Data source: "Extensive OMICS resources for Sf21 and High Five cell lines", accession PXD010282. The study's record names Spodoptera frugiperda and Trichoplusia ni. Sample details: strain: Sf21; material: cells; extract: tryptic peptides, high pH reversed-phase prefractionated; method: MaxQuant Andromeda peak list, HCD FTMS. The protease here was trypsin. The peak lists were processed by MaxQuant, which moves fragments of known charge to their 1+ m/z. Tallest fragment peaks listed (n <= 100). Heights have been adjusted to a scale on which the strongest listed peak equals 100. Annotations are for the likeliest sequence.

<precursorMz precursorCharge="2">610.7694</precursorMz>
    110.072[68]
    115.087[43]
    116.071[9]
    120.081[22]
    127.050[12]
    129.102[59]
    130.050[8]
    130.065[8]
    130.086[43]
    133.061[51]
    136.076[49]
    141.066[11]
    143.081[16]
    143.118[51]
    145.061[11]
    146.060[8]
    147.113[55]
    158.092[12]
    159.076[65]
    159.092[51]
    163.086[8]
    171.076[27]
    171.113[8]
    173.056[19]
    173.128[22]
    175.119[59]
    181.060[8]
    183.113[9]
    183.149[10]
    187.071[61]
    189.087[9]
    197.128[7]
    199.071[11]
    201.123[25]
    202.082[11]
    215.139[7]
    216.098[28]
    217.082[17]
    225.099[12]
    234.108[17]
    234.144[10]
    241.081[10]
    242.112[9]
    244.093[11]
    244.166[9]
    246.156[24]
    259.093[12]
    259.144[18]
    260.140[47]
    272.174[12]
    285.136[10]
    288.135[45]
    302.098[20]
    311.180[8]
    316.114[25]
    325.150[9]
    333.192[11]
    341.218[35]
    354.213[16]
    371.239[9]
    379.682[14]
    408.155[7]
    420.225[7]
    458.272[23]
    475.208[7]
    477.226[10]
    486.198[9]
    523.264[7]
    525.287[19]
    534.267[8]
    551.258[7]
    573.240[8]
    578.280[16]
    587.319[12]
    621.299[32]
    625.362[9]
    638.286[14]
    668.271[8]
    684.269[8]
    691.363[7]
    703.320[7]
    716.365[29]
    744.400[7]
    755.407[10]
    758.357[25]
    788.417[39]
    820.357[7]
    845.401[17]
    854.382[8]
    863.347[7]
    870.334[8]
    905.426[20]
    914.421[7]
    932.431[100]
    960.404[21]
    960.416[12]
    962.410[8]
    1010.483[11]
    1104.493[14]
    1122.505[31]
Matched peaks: 147.113 y1, 333.192 y2, 420.225 y3, 534.267 y4, 621.299 y5, 758.357 y6, 379.682 y6^2+, 905.426 y7, 187.071 b2, 316.114 b3, 129.102 y1-H2O, 130.086 y1-NH3, 870.334 b8-H2O, 159.076 a2, 110.072 H immonium, 120.081 F immonium, 159.092 W immonium
Top candidate: DAEFHSNSWK [firm]
Calculated monoisotopic mass: 1219.5258 Da; Mass error: -1.3 ppm; Backbone bonds with an ion: 8 of 9; Precursor neutral mass: 1219.524 Da